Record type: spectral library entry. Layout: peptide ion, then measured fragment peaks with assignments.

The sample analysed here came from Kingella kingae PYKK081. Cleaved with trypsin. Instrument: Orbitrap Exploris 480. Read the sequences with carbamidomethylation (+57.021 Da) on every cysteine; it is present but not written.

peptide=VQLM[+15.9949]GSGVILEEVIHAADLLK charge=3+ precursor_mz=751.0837
1911.014 = 1357 "y_18" | 1763.990 = 2808 "y_17" | 1763.976 = 871 | 1463.854 = 3174 "y_13" | 1352.807 = 1046 | 1350.761 = 5737 "y_12" | 1237.673 = 2649 "y_11" | 1204.664 = 942
1108.636 = 2925 "y_10" | 1091.580 = 2263 | 1012.549 = 770 "y_19++" | 980.585 = 1495 | 979.578 = 1022 | 978.495 = 789 | 884.497 = 822 | 880.527 = 3081 "y_8"
767.442 = 4426 "y_7" | 732.914 = 950 | 732.430 = 974 "y_13++" | 712.388 = 744 | 630.382 = 2260 "y_6" | 621.327 = 859 | 561.271 = 806 | 559.348 = 919 "y_5"
497.270 = 984 | 448.184 = 1191 | 373.282 = 1152 "y_3" | 345.214 = 879 | 341.218 = 1538 "b_3" | 301.153 = 822 "int GSGV" | 261.128 = 1486 "int LM[+15.9949]" | 228.334 = 8433
228.304 = 728 | 228.134 = 10000 "b_2" | 211.108 = 2279 "b_2-NH3" | 197.130 = 718 | 180.102 = 2399 | 147.113 = 1768 "y_1" | 130.087 = 1283 "y_1-NH3" | 129.102 = 1104 "y_1-H2O"
Match probability: 99%

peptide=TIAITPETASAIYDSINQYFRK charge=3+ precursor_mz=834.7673
2251.686 = 685 | 2002.997 = 6812 "y_17" | 1675.874 = 661 "y_14" | 1604.808 = 1820 "y_13" | 1517.797 = 1282 "y_12" | 1446.734 = 1351 "y_11" | 1335.680 = 1157 | 1333.651 = 4722 "y_10"
1170.588 = 1281 "y_9" | 1055.565 = 1682 "y_8" | 1053.530 = 986 | 1052.513 = 1227 "y_18++" | 1017.513 = 622 | 1003.481 = 806 | 932.467 = 670 | 888.952 = 587 "y_15++"
855.449 = 760 "y_6" | 836.493 = 2708 | 817.729 = 569 | 613.339 = 694 "y_4" | 539.242 = 737 | 524.004 = 499 | 482.225 = 596 | 328.151 = 1058 "int TPE"
310.141 = 660 "int TPE-H2O" | 286.177 = 6411 "b_3" | 228.351 = 1980 | 228.319 = 10000 | 227.103 = 1771 "int PE" | 215.139 = 5811 "b_2" | 199.109 = 772 "int TP" | 187.144 = 8013 "a_2"
187.110 = 753 | 185.129 = 1187 "int IA" | 182.725 = 616 | 159.093 = 490 | 157.133 = 1180 "int IA-CO" | 137.390 = 667 | 136.075 = 487 "immonium Y" | 128.131 = 493
Match probability: 99%